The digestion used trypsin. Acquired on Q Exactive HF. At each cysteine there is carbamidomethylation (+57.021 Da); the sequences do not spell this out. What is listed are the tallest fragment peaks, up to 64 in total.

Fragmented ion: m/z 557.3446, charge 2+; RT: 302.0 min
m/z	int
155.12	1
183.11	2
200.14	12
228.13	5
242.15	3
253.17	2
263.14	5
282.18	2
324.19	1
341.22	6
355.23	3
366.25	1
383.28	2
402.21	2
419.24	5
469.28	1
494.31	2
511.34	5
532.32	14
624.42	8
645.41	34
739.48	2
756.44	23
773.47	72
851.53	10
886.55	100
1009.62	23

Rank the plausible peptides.
NLLQLLRPF
Match confidence: 99%
Alternative assignments: nothing close

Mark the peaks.
886.55 is y7 | 773.47 is y6 | 645.41 is y5 | 756.44 is y6-NH3 | 532.32 is y4 | 200.14 is a2 | 341.22 is b3 | 228.13 is b2 | 419.24 is y3 | 263.14 is y2 | 511.34 is QLLR internal | 355.23 is LLQ internal | 242.15 is LQ internal | 383.28 is LLR internal | 402.21 is y3-NH3 | 324.19 is b3-NH3 | 469.28 is b4

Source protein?
PCI domain-containing protein (BN1205_068740, B9PN16, Toxoplasma gondii), residues 418 to 426.

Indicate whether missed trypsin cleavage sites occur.
There are none.